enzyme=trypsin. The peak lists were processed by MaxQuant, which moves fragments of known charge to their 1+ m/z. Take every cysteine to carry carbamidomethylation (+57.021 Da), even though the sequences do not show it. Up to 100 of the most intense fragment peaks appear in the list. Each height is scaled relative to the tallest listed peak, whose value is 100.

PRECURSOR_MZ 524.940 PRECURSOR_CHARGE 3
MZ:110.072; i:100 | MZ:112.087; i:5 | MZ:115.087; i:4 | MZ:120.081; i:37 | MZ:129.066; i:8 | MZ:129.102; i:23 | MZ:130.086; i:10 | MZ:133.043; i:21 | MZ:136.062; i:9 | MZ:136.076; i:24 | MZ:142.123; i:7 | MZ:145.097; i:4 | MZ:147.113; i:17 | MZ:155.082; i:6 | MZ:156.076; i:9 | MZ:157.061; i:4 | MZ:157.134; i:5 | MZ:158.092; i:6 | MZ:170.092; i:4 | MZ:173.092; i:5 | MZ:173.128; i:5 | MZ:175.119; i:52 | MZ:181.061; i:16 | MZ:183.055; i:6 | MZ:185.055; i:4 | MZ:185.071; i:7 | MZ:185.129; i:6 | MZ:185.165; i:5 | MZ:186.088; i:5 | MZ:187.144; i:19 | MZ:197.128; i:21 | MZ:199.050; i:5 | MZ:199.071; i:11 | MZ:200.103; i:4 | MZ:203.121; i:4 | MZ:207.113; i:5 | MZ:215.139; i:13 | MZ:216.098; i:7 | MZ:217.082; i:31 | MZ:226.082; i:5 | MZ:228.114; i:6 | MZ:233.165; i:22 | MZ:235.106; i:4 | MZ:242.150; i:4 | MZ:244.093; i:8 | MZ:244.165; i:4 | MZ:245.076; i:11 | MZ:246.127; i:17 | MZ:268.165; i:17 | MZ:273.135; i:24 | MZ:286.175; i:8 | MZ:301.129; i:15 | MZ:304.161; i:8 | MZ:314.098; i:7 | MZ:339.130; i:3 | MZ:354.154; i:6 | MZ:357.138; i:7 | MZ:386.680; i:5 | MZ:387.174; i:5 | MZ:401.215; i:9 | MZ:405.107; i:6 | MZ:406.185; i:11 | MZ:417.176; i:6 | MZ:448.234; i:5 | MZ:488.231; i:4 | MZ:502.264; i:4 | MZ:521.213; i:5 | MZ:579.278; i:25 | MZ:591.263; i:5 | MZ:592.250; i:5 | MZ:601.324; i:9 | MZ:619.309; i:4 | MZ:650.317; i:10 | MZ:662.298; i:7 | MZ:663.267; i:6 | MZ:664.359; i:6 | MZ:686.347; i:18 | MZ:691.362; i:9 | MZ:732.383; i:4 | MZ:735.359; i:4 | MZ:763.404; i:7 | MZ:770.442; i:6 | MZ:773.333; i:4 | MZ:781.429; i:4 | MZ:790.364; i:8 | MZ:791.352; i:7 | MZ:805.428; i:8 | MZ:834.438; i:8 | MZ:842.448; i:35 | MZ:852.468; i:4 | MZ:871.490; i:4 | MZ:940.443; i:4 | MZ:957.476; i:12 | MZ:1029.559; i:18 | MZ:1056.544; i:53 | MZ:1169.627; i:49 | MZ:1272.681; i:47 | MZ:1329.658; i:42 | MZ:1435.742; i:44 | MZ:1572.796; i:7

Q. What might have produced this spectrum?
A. HYAGQFAQLRPER, almost certain

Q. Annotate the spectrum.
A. 175.119 is y1; 304.161 is y2; 401.215 is y3; 601.324 is y10++; 1272.681 is y11; 1435.742 is y12; 301.129 is b2; 158.092 is y1-NH3; 781.429 is y6-NH3; 852.468 is y7-NH3; 354.154 is b3-H2O; 273.135 is a2; 1572.796 is precursor; 110.072 is imm(H); 112.087 is imm(R-NH3); 120.081 is imm(F); 136.076 is imm(Y)

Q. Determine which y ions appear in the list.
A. y1, y2, y3, y10, y11 and y12.

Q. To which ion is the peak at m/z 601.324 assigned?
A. The identity of the m/z 601.324 peak is y10++: the last 10 residues (GQFAQLRPER), charge 2+.

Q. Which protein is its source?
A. RalBP1-associated Eps domain-containing protein 1 (LOC118272243, A0A9R0D8J5, Spodoptera frugiperda), residues 274 to 286; the same sequence is also encoded elsewhere (other genes: 1).

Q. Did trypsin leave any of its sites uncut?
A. Missed cleavages: none.